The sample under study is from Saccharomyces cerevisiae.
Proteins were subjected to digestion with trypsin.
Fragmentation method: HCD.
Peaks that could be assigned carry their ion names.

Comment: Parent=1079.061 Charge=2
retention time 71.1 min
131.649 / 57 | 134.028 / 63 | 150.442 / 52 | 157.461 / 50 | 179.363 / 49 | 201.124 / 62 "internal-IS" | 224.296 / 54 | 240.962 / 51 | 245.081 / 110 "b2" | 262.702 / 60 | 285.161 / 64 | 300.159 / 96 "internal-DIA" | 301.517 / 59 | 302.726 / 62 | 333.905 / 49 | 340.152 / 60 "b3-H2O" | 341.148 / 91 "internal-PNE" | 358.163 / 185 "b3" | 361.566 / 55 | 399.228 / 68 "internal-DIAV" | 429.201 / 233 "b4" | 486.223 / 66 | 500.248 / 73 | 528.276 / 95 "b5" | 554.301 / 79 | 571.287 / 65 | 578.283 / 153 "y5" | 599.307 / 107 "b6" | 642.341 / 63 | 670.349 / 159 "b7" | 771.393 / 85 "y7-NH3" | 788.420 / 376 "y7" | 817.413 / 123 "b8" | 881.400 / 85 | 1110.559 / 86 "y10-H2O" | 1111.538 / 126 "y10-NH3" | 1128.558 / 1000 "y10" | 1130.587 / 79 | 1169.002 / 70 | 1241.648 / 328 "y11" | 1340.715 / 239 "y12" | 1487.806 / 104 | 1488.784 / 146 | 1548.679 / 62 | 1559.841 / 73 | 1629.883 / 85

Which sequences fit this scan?
EDIAVAAFVLPNEPISNETK
Conf.: 98%

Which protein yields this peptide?
Mitochondrial nuclease (NUC1, P08466), residues 245 to 264.

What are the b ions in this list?
b2, b3, b4, b5, b6, b7 and b8.

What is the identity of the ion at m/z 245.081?
That's b2 at m/z 245.081, in other words the first 2 residues (ED), charge 1+.